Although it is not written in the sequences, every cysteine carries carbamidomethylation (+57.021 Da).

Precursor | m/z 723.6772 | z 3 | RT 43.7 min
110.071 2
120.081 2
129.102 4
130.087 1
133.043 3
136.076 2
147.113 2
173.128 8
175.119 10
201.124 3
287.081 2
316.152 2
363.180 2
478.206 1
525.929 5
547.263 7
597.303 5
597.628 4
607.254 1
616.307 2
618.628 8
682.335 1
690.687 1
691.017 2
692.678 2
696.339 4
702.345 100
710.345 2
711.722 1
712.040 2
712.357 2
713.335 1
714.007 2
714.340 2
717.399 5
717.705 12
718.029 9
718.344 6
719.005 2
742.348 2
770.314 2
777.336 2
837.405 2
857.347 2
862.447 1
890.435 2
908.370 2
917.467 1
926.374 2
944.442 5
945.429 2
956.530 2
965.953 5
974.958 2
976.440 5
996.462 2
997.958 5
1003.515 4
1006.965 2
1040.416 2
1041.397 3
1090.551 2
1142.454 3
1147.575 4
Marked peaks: 175.12 = y1+ +R, 742.35 = y14++, 618.63 = y17+++ +VDR, 201.12 = b2+ +SI, 316.15 = b3+ +D, 890.44 = b8+, 1003.52 = b9+ +L, 1090.55 = b10+ +S, 1147.58 = b11+ +G, 997.96 = b19++, 777.34 = y7-NH3+, 908.37 = y8-NH3+, 710.35 = y14-CH4SO++, 976.44 = y18-NH3++, 363.18 = b7-H2O++, 173.13 = a2+, 862.45 = a8+, 702.35 = prec-CH4SO+++, 120.08 = immonium F
Assignment: SIDVDRGFLSGPMGSGM(ox)RDR
Confidence: 60%
Could also be: SIDVDRGFLSGPM(ox)GSGMRDR (confidence 30%)
Positional isomers that this scan does not fully resolve.
From protein: Myelin expression factor 2 (Myef2, Q8C854); Measured neutral mass: 2168.010 Da

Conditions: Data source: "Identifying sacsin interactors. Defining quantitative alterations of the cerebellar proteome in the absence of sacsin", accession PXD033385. The study's record names Homo sapiens and Mus musculus. The sample: strain: C57BL/6; material: cerebellum; genotype: wild type; extract: whole tissue lysate (8 M urea); method: Orbitrap Exploris 480. Proteins were subjected to digestion with trypsin. Fragmentation mode: HCD.